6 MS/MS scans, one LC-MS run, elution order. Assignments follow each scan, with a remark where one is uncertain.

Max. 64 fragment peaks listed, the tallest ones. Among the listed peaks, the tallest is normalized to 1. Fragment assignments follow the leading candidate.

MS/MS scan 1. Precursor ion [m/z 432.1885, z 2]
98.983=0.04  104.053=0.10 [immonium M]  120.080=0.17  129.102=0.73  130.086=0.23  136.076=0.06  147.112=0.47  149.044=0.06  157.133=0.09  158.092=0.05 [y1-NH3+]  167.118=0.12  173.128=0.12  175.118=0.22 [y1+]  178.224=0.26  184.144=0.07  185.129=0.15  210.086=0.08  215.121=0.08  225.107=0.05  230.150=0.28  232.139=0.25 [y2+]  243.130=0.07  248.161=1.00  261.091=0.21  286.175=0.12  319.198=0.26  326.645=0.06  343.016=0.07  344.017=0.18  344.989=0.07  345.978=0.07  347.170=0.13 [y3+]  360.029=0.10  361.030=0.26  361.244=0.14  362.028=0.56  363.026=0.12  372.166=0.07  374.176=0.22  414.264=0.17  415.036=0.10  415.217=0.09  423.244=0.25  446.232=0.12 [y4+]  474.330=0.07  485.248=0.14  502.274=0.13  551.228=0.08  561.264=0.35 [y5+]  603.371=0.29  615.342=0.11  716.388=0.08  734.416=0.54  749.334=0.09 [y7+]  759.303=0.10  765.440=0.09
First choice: NGMDVDGR - fairly high, 90%
Share of listed intensity explained: 13% | Bond coverage: 6 of 7 | Observed mass: 862.362 Da

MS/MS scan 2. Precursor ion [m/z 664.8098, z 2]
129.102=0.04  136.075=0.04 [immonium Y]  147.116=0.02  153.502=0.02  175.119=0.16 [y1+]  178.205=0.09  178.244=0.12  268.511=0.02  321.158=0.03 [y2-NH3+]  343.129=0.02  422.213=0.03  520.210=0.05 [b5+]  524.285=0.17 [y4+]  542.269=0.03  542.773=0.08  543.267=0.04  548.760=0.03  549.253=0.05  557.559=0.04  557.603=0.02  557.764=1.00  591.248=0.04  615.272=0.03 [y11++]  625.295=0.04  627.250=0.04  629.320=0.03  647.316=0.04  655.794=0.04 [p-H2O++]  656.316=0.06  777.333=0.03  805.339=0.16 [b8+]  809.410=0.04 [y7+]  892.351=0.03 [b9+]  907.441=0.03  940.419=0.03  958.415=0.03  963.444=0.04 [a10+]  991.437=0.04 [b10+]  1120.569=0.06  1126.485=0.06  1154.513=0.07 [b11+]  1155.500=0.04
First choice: VDGPEGIDSVYR plus a sodium ion in place of a proton (+21.982 Da), site not determined - fairly high, 90%
Observed mass: 1327.605 Da

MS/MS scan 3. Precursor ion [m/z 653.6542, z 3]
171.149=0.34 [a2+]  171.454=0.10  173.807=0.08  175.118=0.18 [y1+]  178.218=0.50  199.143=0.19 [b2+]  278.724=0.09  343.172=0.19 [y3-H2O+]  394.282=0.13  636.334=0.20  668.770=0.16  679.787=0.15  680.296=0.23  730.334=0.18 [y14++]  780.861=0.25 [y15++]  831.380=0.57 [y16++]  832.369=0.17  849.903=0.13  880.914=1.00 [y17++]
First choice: VVVTTTPSTASQAFEGADR plus a sodium ion in place of a proton (+21.982 Da), site not determined - very low, 35% or anything else - medium, 65%
Observed mass: 1957.941 Da

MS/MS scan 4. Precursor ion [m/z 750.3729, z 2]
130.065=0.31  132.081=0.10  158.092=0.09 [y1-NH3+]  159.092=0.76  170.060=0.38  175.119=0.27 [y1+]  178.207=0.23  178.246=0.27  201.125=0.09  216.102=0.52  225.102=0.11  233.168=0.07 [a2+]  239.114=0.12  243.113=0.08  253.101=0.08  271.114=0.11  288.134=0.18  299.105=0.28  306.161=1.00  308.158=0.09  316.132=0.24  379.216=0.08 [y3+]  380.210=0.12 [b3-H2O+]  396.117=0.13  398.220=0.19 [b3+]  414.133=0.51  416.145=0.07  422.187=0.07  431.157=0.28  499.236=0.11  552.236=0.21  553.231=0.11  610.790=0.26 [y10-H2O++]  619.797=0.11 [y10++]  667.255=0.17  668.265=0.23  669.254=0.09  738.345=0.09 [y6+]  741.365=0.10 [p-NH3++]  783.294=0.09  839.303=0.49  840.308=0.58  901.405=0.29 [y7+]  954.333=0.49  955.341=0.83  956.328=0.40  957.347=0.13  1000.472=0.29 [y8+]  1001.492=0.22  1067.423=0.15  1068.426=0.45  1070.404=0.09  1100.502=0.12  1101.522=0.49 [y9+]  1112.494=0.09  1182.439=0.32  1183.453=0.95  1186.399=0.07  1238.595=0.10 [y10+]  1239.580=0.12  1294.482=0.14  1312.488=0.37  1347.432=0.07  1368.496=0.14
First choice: LFHTVYETEFGR isolated at M+1 - high, 99%
Share of listed intensity explained: 16% | Bond coverage: 7 of 11 | Observed mass: 1498.731 Da (M+1 peak)

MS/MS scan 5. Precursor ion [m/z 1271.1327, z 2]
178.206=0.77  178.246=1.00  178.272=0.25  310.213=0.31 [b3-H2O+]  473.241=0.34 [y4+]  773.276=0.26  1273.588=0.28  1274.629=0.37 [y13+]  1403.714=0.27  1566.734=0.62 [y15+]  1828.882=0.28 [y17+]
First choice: LTLAPDTYVYESGSGTLLADNPSR isolated at M+1 - low, 60% or anything else - low, 40%
Observed mass: 2540.251 Da (M+1 peak)

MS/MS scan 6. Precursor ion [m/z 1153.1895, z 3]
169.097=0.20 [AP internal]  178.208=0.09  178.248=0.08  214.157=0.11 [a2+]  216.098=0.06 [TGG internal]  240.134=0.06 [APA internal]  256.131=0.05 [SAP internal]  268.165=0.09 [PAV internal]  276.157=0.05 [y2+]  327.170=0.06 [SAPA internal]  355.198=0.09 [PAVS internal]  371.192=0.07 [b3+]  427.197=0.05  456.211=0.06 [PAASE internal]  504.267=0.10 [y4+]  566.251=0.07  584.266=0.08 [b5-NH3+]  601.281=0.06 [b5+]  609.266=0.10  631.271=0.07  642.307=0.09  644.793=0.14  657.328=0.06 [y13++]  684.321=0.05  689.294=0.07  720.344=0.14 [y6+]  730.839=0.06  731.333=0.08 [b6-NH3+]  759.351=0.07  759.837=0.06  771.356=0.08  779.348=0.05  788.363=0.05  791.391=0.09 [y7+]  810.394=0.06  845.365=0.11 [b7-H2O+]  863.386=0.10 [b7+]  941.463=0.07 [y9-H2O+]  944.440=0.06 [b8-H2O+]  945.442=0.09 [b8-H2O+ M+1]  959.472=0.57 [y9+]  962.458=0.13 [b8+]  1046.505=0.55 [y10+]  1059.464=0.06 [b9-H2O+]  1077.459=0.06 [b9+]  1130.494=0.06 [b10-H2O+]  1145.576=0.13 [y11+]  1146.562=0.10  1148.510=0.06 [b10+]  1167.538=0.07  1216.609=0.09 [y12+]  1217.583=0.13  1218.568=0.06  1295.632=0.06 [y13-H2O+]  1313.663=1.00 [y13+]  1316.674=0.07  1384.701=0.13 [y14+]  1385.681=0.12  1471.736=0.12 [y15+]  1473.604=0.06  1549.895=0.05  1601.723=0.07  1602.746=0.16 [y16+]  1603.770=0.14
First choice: QIEETFDVDASAATGGMMMSAPAVSPAASEVEEK isolated at M+1 - high, 99%
Share of listed intensity explained: 71% | Bond coverage: 18 of 33 | Observed mass: 3456.547 Da (M+1 peak)

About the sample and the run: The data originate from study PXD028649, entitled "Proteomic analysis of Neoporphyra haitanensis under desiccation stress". Organism of origin: Pyropia haitanensis. The sample: material: thalli; treatment: desiccation to 5% relative water content. Enzymatic digestion was performed using trypsin. Precursors were fragmented using HCD; instrument: Orbitrap Fusion Lumos.